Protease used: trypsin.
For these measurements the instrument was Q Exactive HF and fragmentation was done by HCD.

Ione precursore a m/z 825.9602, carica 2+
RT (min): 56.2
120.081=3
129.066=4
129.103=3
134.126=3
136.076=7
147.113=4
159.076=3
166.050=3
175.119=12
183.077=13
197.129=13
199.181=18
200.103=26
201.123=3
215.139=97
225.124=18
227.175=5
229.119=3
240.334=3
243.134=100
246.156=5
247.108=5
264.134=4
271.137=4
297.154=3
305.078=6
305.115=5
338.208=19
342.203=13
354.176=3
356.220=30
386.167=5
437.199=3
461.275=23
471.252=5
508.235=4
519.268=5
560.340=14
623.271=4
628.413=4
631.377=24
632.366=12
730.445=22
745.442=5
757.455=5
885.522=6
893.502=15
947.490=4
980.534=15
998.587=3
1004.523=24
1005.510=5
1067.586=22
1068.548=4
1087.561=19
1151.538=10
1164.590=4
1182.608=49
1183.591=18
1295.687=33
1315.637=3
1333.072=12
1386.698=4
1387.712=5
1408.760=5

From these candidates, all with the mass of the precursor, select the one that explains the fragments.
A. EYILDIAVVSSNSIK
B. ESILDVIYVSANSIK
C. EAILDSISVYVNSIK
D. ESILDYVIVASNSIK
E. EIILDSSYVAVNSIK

Final answer: E, EIILDSSYVAVNSIK.

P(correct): 90%
Labelled peaks:
147.113 → y1
461.275 → y4
560.340 → y5
631.377 → y6
730.445 → y7
893.502 → y8
980.534 → y9
1067.586 → y10
1182.608 → y11
1295.687 → y12
1408.760 → y13
243.134 → b2
356.220 → b3
129.103 → y1-18
1164.590 → y11-18
225.124 → b2-18
338.208 → b3-18
215.139 → a2
199.181 → int. II-28
201.123 → int. SI
227.175 → int. II
229.119 → int. LD
342.203 → int. ILD
136.076 → imm. Y